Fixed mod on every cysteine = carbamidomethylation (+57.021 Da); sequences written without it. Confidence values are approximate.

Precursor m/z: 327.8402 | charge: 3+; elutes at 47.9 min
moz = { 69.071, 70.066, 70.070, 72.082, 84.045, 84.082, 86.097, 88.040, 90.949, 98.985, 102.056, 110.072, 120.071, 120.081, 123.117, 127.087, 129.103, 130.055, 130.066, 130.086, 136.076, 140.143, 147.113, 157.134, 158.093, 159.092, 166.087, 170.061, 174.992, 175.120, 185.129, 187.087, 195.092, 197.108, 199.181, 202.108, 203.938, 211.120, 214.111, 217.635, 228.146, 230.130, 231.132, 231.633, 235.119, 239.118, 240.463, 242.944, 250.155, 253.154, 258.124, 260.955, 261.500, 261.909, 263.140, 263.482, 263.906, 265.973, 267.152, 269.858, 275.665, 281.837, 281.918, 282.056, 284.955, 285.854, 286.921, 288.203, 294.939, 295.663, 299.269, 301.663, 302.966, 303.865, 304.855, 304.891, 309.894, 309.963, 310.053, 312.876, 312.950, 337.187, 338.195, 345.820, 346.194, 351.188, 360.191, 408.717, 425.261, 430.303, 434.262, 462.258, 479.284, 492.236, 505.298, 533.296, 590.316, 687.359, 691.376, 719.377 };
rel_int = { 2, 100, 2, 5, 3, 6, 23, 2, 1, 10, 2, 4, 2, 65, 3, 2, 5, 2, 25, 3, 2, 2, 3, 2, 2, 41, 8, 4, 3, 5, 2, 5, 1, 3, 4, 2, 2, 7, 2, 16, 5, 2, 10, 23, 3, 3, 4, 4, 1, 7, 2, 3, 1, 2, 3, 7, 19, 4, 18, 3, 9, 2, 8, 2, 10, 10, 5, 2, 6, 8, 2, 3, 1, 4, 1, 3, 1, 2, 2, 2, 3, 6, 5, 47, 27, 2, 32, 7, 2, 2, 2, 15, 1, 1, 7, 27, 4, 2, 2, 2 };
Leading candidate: ARPHAWPF [0.90]
Mods: none | Formula: C48H64N14O9 | Calculated mass: 980.4981 Da | Mass error: +0.7 ppm | Backbone bonds with an ion: 5 of 7 | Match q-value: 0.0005 | Source protein: Neutrophil elastase (ELANE, P08246) | Position in protein: 36-43 | Order not fixed by the main ion series: A1-R2, P3-H4
Identified fragments: 166.087 [y1] | 263.140 [y2] | 228.146 [b2] | 462.258 [b4] | 231.633 [b4^2] | 533.296 [b5] | 267.152 [b5^2] | 719.377 [b6] | 360.191 [b6^2] | 408.717 [b7^2] | 211.120 [b2-17] | 351.188 [b6-18^2] | 434.262 [a4] | 505.298 [a5] | 691.376 [a6] | 230.130 [internal AW-28] | 235.119 [internal PH] | 258.124 [internal AW] | 492.236 [internal PHAW] | 70.066 [imm(P)] | 110.072 [imm(H)] | 120.081 [imm(F)] | 159.092 [imm(W)]

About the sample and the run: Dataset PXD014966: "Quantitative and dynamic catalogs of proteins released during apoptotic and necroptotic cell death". The origin of the sample is Homo sapiens. Sample conditions: treatment: vehicle (DMSO); time: 7 h; method: label-free. The peptides result from digestion with trypsin. Precursor fragmentation: HCD.